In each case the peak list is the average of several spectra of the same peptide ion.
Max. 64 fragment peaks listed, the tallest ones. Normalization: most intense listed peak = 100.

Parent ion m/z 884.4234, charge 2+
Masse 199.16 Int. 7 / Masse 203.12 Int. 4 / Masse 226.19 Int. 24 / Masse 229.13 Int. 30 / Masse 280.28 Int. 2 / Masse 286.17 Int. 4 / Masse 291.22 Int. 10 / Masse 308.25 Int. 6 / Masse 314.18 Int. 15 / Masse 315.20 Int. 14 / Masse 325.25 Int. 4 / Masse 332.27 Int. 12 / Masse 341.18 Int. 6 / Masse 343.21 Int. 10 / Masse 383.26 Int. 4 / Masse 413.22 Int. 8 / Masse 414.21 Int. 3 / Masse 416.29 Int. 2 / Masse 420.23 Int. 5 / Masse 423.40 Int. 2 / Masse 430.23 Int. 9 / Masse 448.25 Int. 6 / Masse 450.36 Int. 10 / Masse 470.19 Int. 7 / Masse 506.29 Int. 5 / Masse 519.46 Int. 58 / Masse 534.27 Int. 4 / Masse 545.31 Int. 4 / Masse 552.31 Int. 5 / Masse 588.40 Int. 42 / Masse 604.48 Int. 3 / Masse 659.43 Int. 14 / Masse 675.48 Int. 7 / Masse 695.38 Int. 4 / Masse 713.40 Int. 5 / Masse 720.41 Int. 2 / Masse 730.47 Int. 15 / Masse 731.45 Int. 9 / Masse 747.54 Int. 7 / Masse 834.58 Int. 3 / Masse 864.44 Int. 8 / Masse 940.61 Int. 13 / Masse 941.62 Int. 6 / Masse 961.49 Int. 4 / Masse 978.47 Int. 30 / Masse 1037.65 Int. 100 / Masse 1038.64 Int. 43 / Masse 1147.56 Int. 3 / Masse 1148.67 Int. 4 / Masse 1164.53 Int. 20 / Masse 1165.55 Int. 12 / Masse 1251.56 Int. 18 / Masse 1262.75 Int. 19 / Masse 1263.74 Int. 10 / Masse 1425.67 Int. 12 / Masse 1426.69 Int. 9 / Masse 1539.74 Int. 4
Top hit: DSESSPQPPIAAPAESGK
Conf.: 99%
Chemical formula: C74H118N20O30 | Theoretical neutral mass: 1766.8323 Da | Bonds covered: 11 of 17 | Stretches of unproven order: D1-S2, P6-Q7, P9-I10, P13-A14, S16-K18
Matched peaks: 203.12 [b(2)+]; 291.22 [y(3)+]; 314.18 [b(3)-H2O+]; 332.27 [b(3)+]; 413.22 [y(9)-H2O++]; 420.23 [y(4)+]; 506.29 [b(5)+]; 519.46 [y(11)++]; 588.40 [y(6)+]; 659.43 [y(7)+]; 675.48 [y(14)++]; 730.47 [y(8)+]; 940.61 [y(10)+]; 941.62 [y(10)+ isotope]; 1037.65 [y(11)+]; 1148.67 [y(12)-NH3+]; 1262.75 [y(13)+]; 1263.74 [y(13)+ isotope]

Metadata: The sample was taken from Zea mays. The technique used to fragment the peptides was HCD. Fragments were measured at unit resolution, so match them within 0.5 m/z.